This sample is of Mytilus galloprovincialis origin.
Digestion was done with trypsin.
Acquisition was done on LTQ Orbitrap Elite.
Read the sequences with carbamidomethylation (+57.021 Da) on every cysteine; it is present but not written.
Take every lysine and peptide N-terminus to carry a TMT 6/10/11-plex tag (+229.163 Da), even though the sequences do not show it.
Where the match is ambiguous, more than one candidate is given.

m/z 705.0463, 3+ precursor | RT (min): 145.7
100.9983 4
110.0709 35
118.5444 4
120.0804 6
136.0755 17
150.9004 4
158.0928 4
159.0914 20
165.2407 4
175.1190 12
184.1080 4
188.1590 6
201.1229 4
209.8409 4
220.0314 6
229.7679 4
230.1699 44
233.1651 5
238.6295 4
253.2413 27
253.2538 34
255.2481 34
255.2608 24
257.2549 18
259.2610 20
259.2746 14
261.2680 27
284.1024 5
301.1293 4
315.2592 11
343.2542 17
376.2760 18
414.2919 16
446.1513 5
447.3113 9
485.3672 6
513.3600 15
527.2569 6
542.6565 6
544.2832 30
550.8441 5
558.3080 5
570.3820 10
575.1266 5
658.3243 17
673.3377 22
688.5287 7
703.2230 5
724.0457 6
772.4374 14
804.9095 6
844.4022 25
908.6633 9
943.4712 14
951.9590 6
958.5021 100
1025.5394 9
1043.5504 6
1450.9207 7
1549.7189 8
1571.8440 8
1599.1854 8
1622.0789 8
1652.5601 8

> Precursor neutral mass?
Result 2112.117 Da; calc: (m/z − 1.00728) × 3.

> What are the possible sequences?
IAVGSDADIVVWNPNASR [confident, 99%]

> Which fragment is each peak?
958.5021 [b8], 230.1699 [tag ion], 544.2832 [y5], 844.4022 [y7], 159.0914 [immonium W], 658.3243 [y6], 343.2542 [b1], 414.2919 [b2], 513.3600 [b3], 943.4712 [y8], 772.4374 [b6], 175.1190 [y1], 315.2592 [a1], 570.3820 [b4], 527.2569 [y5-NH3], 485.3672 [a3], 158.0928 [y1-NH3]

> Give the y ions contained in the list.
y1, y5, y6, y7 and y8.

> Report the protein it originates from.
dihydropyrimidinase (MGAL_10B083983, A0A8B6H9E3), residues 445 to 462.

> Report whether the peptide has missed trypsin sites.
No, none.

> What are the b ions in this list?
b1, b2, b3, b4, b6 and b8.